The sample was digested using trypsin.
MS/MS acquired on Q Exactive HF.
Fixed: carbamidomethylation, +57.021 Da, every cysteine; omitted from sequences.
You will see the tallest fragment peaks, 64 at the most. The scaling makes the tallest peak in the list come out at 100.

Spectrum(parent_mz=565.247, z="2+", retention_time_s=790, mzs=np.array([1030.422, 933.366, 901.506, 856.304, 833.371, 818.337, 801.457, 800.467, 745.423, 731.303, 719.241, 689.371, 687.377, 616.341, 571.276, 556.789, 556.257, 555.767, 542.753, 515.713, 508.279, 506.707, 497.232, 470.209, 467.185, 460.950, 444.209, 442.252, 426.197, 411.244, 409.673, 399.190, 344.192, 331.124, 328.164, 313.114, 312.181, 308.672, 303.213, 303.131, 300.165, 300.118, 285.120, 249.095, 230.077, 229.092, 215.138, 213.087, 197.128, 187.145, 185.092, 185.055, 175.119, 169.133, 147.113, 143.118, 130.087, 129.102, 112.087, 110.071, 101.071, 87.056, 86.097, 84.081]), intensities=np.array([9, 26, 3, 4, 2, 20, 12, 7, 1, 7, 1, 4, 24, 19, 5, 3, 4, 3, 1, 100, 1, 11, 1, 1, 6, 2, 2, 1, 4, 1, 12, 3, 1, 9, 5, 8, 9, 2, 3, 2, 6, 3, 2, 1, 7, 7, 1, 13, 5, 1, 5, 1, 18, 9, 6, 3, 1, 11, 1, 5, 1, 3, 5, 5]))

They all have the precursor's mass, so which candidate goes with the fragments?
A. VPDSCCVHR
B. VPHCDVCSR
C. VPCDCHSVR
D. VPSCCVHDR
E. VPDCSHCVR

The answer is VPDSCCVHR, option A. The counts of b and y ions that match are 14 for A, 6 for B, 7 for C, 6 for D and 10 for E.

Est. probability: 0.99
Annotated peaks:
- immonium H, 110.071
- immonium R-NH3, 112.087
- a2, 169.133
- y1, 175.119
- internal-PD-CO, 185.092
- b2, 197.128
- internal-PD, 213.087
- internal-PDS, 300.118
- y2, 312.181
- b4, 399.190
- y6²⁺, 409.673
- y3, 411.244
- y7²⁺, 467.185
- y8-H2O²⁺, 506.707
- y8²⁺, 515.713
- y4, 571.276
- b6, 719.241
- y5, 731.303
- y6, 818.337
- y7, 933.366
- y8, 1030.422
Probably mixed in: DNTIAPSEKR [z=2] - b2 230.077, y2 303.213, b3 331.124, b4 444.209, y5 616.341, y6 687.377, y7 800.467, y8 901.506